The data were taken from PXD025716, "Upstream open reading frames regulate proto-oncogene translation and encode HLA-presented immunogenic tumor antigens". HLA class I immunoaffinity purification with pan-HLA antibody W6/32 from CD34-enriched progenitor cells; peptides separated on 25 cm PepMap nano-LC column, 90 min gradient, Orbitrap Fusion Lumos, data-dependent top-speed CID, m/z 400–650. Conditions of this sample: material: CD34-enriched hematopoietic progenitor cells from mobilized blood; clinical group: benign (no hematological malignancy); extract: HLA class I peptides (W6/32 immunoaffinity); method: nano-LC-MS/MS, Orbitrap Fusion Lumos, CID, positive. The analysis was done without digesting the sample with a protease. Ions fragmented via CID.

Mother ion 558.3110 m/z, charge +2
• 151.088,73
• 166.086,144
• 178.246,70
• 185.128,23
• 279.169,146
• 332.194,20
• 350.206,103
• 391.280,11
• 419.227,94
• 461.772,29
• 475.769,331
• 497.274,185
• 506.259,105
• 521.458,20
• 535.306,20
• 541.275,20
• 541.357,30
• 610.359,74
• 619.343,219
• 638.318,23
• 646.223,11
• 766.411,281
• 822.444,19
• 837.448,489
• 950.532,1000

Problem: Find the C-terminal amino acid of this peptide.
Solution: It is phenylalanine (F).

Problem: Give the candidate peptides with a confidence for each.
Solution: KYDVLFALF
Estimated probability: 0.99
Runners-up: none close

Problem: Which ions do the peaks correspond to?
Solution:
y1: 166.086
AL internal: 185.128
y2: 279.169
y3-H2O: 332.194
y3: 350.206
b7^2: 419.227
b8^2: 475.769
y4: 497.274
b4: 506.259
y5: 610.359
b5: 619.343
b6: 766.411
b7: 837.448
b8: 950.532